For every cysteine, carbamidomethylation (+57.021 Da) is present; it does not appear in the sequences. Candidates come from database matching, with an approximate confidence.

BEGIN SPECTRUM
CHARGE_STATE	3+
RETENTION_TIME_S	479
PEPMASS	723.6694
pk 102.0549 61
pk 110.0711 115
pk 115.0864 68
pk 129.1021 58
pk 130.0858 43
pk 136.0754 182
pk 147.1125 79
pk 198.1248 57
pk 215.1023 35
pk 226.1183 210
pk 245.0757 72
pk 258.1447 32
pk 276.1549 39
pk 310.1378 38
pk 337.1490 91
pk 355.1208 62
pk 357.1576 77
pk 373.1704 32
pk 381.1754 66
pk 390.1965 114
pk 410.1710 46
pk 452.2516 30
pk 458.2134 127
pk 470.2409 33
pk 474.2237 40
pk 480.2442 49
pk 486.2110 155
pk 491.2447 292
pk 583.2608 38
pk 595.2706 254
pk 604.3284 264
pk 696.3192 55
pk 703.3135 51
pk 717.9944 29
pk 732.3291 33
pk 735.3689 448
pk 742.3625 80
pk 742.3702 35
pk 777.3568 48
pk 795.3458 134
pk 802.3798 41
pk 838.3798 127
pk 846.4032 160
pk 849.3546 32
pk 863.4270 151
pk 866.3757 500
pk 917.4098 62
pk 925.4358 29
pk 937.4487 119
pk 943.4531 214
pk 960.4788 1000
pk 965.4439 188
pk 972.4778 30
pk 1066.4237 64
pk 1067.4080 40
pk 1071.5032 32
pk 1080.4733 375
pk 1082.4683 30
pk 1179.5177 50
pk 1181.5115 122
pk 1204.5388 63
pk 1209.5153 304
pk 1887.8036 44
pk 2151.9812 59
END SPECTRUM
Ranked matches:
1. YGQHPPDAVDEPQMLTNEK	near certain
Modified residues: none | Molecular formula: C93H141N25O33S | Monoisotopic mass: 2167.9844 Da | Precursor mass error: +0.9 ppm | Neutral mass: 2167.986 Da
Explained peaks:
imm(E) 102.0549
imm(H) 110.0711
y_1-H2O 129.1021
y_1-NH3 130.0858
imm(Y) 136.0754
y_1 147.1125
internal-PQ-CO 198.1248
internal-VD 215.1023
internal-PQ 226.1183
internal-DE 245.0757
y_2-H2O 258.1447
y_2 276.1549
internal-PPD 310.1378
internal-PQM 357.1576
y_3-NH3 373.1704
internal-PPDA 381.1754
y_3 390.1965
a_4 458.2134
internal-PQML 470.2409
internal-PPDAV 480.2442
b_4 486.2110
y_4 491.2447
b_5 583.2608
internal-PPDAVD 595.2706
y_5 604.3284
precursor-NH3^3 717.9944
y_6 735.3689
b_7 795.3458
a_8 838.3798
y_7-NH3 846.4032
b_8-NH3 849.3546
y_7 863.4270
b_8 866.3757
a_9 937.4487
y_8-NH3 943.4531
y_8 960.4788
b_9 965.4439
y_9-H2O 1071.5032
b_10 1080.4733
a_11 1181.5115
y_10 1204.5388
b_11 1209.5153

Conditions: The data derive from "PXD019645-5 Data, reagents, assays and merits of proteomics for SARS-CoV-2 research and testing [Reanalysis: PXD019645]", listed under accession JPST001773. Deep-scale proteomes of cell line models used in SARS-CoV-2 research (Calu-3, Caco-2, ACE2-transfected A549, Vero E6) and proteome changes upon viral infection of Vero E6 cells, reanalysed here. Digest: trypsin. The instrument was Orbitrap Fusion Lumos.